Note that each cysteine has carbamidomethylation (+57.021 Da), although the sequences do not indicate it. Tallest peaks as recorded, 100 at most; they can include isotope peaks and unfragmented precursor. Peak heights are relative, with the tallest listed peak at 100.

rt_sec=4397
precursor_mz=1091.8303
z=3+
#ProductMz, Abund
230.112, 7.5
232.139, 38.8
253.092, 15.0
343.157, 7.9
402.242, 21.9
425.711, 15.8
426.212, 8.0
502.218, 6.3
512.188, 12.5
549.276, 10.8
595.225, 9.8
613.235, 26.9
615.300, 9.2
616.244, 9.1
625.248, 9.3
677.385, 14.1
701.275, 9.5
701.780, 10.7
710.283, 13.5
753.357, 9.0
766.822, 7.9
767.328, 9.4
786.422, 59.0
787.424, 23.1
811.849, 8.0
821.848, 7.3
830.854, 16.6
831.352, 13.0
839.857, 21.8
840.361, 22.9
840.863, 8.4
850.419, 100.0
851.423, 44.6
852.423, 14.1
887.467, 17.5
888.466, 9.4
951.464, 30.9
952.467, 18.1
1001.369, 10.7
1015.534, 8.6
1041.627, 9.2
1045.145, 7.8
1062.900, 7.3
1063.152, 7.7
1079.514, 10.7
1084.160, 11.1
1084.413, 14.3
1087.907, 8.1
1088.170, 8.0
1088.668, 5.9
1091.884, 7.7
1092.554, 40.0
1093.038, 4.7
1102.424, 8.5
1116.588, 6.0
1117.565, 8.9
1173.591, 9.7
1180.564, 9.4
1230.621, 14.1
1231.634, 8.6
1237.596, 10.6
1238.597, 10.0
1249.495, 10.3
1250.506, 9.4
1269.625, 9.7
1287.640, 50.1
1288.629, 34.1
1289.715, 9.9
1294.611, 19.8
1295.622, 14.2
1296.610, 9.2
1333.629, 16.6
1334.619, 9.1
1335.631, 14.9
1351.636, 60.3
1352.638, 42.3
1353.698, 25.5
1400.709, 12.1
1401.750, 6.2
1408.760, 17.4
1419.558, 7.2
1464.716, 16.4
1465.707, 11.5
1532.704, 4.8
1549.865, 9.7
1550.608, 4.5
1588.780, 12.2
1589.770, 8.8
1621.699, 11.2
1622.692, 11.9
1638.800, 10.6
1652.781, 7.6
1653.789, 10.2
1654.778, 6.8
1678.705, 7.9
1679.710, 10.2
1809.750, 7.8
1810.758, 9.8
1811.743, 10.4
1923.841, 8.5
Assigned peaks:
y2	232.14
y4	402.24
y5	549.28
y7	753.36
y8	850.42
y8^2+	425.71
y9	951.46
y10	1079.51
y11	1180.56
y12	1237.60
y13	1294.61
y14	1351.64
y15	1464.72
y17	1652.78
b2	253.09
b5	512.19
b6	613.24
b7	710.28
b10	1001.37
b11	1102.42
b12	1249.50
b12^2+	625.25
b16	1621.70
b17	1678.71
b17^2+	839.86
b18	1809.75
y8-CH4SO	786.42
y9-CH4SO	887.47
y12-CH4SO	1173.59
y13-CH4SO	1230.62
y14-CH4SO	1287.64
y14-H2O	1333.63
y15-CH4SO	1400.71
y17-CH4SO	1588.78
b6-H2O	595.23
b11-H2O	1084.41
b12-H2O^2+	616.24
b14-H2O	1419.56
b15-H2O^2+	766.82
b17-H2O^2+	830.85
int TQ	230.11
int TPSG	343.16
y8^2+ iso1	426.21
b15-H2O^2+ iso1	767.33
y8-CH4SO iso1	787.42
b17-H2O^2+ iso1	831.35
b17^2+ iso1	840.36
b17^2+ iso2	840.86
y8 iso1	851.42
y8 iso2	852.42
y9-CH4SO iso1	888.47
y9 iso1	952.47
y13-CH4SO iso1	1231.63
y12 iso1	1238.60
b12 iso1	1250.51
y13 iso1	1295.62
y14 iso1	1352.64
y15 iso1	1465.71
y17-CH4SO iso1	1589.77
b16 iso1	1622.69
y17 iso1	1653.79
b17 iso1	1679.71
b18 iso1	1810.76
Likeliest peptide: DHAGMTPSGM[+15.9949]TFSTLAGMIGGGTQTPGFM[+15.9949]GIGR 0.99
Elemental formula: C137H217N39O46S4 | Backbone bonds with an ion: 21 of 32 | Measured neutral mass: 3272.469 Da

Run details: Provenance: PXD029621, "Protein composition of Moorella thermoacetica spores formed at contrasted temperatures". Sample source (organism): Moorella thermoacetica ATCC 39073. Sample details: strain: ATCC 39073; material: spores; treatment: sporulation at 55 °C; medium: meat liver agar; extract: total spore protein extract. Digestion: trypsin. Setup: Exactive Plus, HCD.